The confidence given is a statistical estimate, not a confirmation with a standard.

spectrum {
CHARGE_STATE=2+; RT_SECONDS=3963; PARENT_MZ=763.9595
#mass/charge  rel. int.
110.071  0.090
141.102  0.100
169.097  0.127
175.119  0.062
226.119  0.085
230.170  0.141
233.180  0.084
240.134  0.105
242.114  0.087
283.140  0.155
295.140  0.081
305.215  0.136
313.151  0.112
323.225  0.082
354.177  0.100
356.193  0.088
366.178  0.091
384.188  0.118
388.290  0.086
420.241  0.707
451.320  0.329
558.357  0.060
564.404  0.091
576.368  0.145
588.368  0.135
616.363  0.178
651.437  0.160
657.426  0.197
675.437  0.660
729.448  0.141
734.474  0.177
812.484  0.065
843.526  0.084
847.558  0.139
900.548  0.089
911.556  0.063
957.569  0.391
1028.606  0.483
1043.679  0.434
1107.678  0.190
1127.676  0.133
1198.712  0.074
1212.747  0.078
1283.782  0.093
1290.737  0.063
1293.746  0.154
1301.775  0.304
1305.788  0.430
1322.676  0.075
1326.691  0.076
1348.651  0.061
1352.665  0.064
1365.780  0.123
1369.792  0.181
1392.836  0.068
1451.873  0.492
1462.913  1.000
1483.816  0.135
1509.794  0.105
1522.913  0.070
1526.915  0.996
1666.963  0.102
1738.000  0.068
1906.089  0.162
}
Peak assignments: 451.320 y1 +K[TMTpro]; 564.404 y2 +L; 651.437 y3 +S; 911.556 y5 +LM[Oxidation]; 1107.678 y7 +PV; 420.241 b1 +[TMTpro]-D; 616.363 b3 +PV; 729.448 b4 +L; 734.474 y4-CH4SO; 847.558 y5-CH4SO; 1043.679 y7-CH4SO; 812.484 b5-CH4SO; 588.368 a3; 1526.915 precursor; 305.215 cleaved tag
Sequence: [TMTpro]-DPVLM[Oxidation]SLK[TMTpro]
Posterior probability: 0.99
Mods: a TMTpro tag on the N-terminus, oxidation on M5 and a TMTpro tag on K8
Formula: C56[13C]14H121N11[15N]4O19S
Share of listed intensity explained: 33%
Backbone bonds with an ion: 6 of 7
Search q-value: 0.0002
Protein match: Coronin (Coro2b, F1LMV9)
Position in protein: 391-398
Protein's organism: Rattus norvegicus
Measured neutral mass: 1525.904 Da
Order not fixed by the main ion series: P2-V3

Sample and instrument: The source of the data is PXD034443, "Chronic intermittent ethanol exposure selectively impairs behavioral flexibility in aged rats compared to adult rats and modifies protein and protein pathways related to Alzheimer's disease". Material from Rattus norvegicus was analysed. Conditions of this sample: material: hippocampus; time: aged (70 weeks old at start); tmt mix: ethanol gavage and water gavage rats; fraction: 7. Peptides were produced with trypsin as the protease. Instrument = Q Exactive HF.